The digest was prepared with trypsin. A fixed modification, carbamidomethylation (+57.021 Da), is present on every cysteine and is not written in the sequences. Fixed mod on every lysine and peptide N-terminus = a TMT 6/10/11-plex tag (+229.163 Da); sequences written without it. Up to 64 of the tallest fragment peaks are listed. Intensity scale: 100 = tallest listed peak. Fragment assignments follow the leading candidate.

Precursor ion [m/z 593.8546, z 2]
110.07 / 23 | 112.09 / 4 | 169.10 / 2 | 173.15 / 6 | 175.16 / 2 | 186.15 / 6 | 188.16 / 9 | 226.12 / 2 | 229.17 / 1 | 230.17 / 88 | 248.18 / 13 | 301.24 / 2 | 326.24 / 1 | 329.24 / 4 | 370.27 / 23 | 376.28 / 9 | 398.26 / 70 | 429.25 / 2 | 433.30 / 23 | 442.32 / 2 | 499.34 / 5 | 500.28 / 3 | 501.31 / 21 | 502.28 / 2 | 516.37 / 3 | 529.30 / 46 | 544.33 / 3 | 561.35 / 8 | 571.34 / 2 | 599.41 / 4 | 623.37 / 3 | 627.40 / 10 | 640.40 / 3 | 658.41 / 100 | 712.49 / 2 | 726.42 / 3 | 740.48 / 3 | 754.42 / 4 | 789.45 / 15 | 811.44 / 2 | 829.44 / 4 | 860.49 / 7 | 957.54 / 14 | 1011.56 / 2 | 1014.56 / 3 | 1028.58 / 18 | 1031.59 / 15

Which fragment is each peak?
y1 +K 376.28 | y2 +G 433.30 | y3 +Q 561.35 | y4 +P 658.41 | y5 +M 789.45 | y6 +A 860.49 | b2 +PA 398.26 | b3 +M 529.30 | b5 +PQ 754.42 | b6 +G 811.44 | y3-NH3 544.33 | y4-H2O 640.40 | a2 370.27 | a3 501.31 | a5 726.42 | internal-PQ 226.12 | whole tag 230.17

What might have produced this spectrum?
PAMPQGK
Conf.: almost certain, 99%

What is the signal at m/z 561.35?
Ion y3 is the peak at m/z 561.35: the last 3 residues (QGK), charge 1+.